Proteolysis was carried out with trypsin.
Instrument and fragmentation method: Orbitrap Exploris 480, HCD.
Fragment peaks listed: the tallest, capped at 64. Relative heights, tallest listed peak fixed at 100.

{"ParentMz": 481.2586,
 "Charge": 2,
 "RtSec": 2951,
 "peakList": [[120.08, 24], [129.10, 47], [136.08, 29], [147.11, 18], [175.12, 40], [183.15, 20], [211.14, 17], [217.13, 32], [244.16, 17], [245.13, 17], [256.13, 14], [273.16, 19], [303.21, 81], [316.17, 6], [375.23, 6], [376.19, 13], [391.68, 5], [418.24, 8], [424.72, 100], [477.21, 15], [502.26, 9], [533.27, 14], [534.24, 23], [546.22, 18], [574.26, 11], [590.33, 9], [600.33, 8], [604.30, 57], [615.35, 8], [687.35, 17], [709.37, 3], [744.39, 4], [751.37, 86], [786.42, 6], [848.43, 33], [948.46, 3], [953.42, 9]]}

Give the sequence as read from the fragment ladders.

A neutral mass of 960.503 Da follows from the precursor at m/z 481.2586 with charge 2+.

y ladder, read from the C-terminal end, beginning with water plus a proton (19.018):
y1 175.12: +156.10 = R
y2 303.21: +128.09 = K
y3 418.24: +115.03 = D
y4 533.27: +115.03 = D
y5 604.30: +71.03 = A
y6 751.37: +147.07 = F
y7 848.43: +97.06 = P
Final y -> MH+: 113.08 = L/I

Result: LPFADDKR, 960.503 Da (calculated). The steps do not tell L from I, so the letters chosen there are not shown by the ladders.

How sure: 99%
Fragment ions:
120.08,immonium F
175.12,y1+
183.15,a2+
211.14,b2+
217.13,internal PF-CO
245.13,internal PF
303.21,y2+
316.17,internal PFA
376.19,y6++
418.24,y3+
424.72,y7++
533.27,y4+
546.22,internal PFADD
604.30,y5+
751.37,y6+
848.43,y7+